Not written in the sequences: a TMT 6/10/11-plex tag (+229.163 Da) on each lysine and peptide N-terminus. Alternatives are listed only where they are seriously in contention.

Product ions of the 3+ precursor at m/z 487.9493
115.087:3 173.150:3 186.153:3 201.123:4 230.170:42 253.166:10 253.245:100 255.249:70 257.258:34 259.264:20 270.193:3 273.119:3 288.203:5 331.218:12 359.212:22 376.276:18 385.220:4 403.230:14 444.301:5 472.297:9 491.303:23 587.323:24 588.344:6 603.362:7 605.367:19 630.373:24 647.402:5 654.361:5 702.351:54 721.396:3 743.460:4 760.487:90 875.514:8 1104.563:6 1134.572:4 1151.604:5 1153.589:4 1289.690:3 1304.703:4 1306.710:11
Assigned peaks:
mz,ion
760.49,y4
702.35,b4
230.17,tag ion
587.32,b3
630.37,y3-NH3
491.30,y2
359.21,b1
376.28,y1
331.22,a1
472.30,b2
875.51,y5
647.40,y3
444.30,a2
743.46,y4-NH3
385.22,int. DLR
270.19,int. LR
Assignment: ELDDLRDK (prob. 0.99)
Formula: C57[13C]8H110N14[15N]2O21
Mass error: +1.4 ppm
Explained intensity: 50%
Observed mass: 1460.826 Da
Order taken from the database: none

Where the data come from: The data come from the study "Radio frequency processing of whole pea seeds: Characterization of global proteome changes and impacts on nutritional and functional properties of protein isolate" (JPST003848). The sample was sourced from Lathyrus oleraceus subsp. oleraceus. Experimental condition: material: seed protein isolate. For digestion, trypsin was used. Analysis was carried out on Q Exactive.